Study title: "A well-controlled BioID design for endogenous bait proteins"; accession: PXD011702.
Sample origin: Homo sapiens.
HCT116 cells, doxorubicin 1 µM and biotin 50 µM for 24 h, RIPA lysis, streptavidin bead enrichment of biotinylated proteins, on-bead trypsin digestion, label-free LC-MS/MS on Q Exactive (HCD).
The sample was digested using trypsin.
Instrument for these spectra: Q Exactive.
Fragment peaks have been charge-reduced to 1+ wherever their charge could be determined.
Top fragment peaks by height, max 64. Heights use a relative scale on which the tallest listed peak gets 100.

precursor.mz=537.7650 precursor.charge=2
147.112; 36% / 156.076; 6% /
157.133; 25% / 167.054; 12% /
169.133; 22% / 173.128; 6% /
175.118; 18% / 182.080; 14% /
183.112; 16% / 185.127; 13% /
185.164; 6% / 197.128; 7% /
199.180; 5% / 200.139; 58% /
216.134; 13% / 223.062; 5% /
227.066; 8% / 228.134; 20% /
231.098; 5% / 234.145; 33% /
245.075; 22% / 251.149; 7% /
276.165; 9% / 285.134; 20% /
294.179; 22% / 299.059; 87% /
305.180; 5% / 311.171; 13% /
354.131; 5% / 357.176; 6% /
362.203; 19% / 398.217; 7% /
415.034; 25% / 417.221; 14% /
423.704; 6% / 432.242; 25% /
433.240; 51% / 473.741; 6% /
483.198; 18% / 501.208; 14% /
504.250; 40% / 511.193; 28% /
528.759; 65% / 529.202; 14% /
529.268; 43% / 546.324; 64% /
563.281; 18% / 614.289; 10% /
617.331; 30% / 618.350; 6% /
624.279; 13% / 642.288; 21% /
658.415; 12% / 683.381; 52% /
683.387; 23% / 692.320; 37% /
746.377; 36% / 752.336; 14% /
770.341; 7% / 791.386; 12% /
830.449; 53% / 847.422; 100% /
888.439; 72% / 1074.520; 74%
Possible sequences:
1. EDFHLAGASK (confidence 99%)
Formula: C47H71N13O16
Explained intensity: 40%
Bond coverage: 8 of 9
From protein: Outer kinetochore KNL1 complex subunit KNL1 (KNL1, Q8NG31)
Location: 1132-1141
Precursor neutral mass: 1073.515 Da
Residues whose order the peaks leave open: E1-D2
Peak labels: 147.112 (y1), 216.134 (y2-18), 227.066 (b2-18), 234.145 (y2), 245.075 (b2), 305.180 (y3), 362.203 (y4), 398.217 (internal FHL), 433.240 (y5), 501.208 (a4), 511.193 (b4-18), 528.759 (precursor-18^2), 529.202 (b4), 546.324 (y6), 614.289 (a5), 624.279 (b5-18), 642.288 (b5), 683.381 (y7), 752.336 (b7-18), 770.341 (b7), 830.449 (y8), 1074.520 (precursor)